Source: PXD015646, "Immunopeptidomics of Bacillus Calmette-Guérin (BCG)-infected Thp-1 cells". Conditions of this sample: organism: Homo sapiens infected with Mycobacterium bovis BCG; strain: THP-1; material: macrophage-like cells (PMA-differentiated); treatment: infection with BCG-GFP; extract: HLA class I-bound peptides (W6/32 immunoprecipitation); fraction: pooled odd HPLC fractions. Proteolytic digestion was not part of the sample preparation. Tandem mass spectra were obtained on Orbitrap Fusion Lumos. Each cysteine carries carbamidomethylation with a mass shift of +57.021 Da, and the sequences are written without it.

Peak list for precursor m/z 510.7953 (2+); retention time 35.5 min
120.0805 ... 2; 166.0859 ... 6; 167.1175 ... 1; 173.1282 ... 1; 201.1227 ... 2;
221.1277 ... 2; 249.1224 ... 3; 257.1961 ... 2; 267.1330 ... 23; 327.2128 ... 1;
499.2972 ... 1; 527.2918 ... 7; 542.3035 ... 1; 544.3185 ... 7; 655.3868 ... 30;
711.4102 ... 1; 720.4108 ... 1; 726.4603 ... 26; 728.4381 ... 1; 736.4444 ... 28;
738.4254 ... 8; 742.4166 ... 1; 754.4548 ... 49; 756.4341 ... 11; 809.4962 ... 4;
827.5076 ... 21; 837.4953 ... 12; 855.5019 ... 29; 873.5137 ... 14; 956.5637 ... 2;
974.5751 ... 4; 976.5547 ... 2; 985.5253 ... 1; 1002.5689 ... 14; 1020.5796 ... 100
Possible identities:
1) LGRAEKVTF (prob. 99%)
PTMs: none
Elemental formula: C46H77N13O13
Precursor mass error: -0.3 ppm
Share of listed intensity explained: 82%
Bonds covered: 5 of 8
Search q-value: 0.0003
Protein match: Sorting and assembly machinery component 50 homolog (SAMM50, Q9Y512)
Location: 153-161
Neutral mass: 1019.576 Da
Ions assigned:
y1 166.0859
y2 267.1330
b3 327.2128
b5 527.2918
b6 655.3868
b7 754.4548
b8 855.5019
y2-18 249.1224
b7-18 736.4444
b8-18 837.4953
a5 499.2972
a7 726.4603
a8 827.5076
precursor 1020.5796
internal VT-28 173.1282
internal VT 201.1227
immonium F 120.0805